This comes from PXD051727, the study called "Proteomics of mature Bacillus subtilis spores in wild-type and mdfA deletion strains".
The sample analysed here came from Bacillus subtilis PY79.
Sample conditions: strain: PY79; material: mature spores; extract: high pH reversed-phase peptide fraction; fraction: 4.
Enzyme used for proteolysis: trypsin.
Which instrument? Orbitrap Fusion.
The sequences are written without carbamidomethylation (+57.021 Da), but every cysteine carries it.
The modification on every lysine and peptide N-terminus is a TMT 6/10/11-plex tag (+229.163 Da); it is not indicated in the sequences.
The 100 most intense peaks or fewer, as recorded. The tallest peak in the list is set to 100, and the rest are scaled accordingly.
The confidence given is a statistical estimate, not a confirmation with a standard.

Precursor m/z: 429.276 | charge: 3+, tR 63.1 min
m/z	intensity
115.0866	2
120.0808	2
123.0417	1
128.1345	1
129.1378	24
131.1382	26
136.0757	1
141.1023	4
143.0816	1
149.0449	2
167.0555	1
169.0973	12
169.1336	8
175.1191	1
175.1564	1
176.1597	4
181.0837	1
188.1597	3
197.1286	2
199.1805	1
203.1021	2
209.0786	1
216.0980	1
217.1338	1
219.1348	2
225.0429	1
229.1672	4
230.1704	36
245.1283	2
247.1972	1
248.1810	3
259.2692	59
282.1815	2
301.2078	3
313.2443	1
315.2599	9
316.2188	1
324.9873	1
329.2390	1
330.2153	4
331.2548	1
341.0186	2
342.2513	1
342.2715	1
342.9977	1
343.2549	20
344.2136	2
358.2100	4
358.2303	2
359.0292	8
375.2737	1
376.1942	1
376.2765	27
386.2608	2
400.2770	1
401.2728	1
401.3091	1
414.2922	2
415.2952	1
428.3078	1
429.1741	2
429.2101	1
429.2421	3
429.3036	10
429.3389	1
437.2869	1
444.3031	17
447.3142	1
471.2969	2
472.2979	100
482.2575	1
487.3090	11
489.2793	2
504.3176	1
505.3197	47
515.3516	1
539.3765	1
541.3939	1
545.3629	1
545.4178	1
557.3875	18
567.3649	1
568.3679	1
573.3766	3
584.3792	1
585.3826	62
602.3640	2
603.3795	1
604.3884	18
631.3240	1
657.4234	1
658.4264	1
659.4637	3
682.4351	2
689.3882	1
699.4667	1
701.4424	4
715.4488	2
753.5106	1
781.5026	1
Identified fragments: y1+ +K 376.2765; y2+ +E 505.3197; y3+ +V 604.3884; y4+ +P 701.4424; b1+ +L 343.2549; b2+ +E 472.2979; b3+ +L 585.3826; b4+ +P 682.4351; b5+ +V 781.5026; y2-H2O+ 487.3090; a1+ 315.2599; a2+ 444.3031; a3+ 557.3875; a5+ 753.5106; PV-CO internal 169.1336; PV internal 197.1286; whole tag 230.1704; reporter ion 128.1345; reporter ion 129.1378; reporter ion 131.1382
Proposed peptide: LELPVEK (very strong, 99%)
PTMs: only the fixed ones; Theoretical neutral mass: 1284.8059 Da; Bonds covered: 6 of 6; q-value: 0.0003; Source protein: Beta-ketoacyl-[acyl-carrier-protein] synthase III 1 (fabHA, O34746); Order taken from the database: none